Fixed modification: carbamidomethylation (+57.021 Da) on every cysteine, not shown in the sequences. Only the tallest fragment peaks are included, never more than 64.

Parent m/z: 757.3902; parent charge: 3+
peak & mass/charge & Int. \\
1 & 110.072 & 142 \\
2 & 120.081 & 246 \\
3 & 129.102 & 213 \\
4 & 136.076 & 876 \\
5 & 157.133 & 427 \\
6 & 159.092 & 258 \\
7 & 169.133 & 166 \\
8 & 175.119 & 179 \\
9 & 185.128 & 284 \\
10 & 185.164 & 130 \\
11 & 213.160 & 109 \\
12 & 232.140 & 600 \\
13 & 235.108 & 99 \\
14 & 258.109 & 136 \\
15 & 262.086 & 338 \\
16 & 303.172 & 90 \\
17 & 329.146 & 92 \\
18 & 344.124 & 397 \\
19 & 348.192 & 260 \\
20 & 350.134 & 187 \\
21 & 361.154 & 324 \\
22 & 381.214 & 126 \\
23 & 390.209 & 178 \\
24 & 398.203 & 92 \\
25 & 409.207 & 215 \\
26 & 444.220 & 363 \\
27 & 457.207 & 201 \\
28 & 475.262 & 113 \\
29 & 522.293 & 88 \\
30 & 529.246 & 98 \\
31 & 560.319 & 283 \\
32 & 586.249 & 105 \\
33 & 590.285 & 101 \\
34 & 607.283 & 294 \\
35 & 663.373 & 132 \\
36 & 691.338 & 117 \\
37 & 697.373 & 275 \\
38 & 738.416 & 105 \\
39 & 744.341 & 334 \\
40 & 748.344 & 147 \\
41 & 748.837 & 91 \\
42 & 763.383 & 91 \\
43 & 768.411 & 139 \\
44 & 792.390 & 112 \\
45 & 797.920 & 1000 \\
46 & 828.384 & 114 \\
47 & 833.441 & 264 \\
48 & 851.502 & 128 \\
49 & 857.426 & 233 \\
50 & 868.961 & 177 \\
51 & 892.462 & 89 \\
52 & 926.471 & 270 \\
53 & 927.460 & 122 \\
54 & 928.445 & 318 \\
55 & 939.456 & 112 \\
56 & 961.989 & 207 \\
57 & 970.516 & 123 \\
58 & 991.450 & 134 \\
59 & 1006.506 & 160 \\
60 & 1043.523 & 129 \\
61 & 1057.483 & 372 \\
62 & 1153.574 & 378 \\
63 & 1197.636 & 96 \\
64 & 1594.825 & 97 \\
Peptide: ALYADAAPGDKNLLLHYPDGR (confident, 99%)
Monoisotopic mass: 2269.1491 Da; Precursor error: -0.2 ppm; Explained intensity: 51%; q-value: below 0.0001; Observed mass: 2269.149 Da; Stretches of unproven order: A1-L2, P8-D10, N12-L13, P18-D19
Peak identities: 797.92 [y14(2+)]; 136.08 [imm. Y]; 232.14 [y2]; 157.13 [a2]; 444.22 [y4]; 744.34 [y6]; 607.28 [y5]; 185.13 [b2]; 926.47 [y17(2+)]; 833.44 [y15(2+)]; 348.19 [b3]; 857.43 [y7]; 961.99 [y18(2+)]; 350.13 [internal YAD]; 175.12 [y1]; 868.96 [y16(2+)]; 110.07 [imm. H]; 258.11 [internal ADA]; 663.37 [y11(2+)]; 1043.52 [y19(2+)]; 970.52 [y8]; 235.11 [internal YA]; 1594.83 [y14]; 1197.64 [y10]; 398.20 [internal PGDK]; 329.15 [internal ADAA]

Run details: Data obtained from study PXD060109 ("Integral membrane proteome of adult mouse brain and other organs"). Origin (species): Mus musculus. The sample: genotype: wild type; material: skeletal muscle; extract: integral membrane fraction (carbonate-extracted); time: adult. Protease for the digest: trypsin.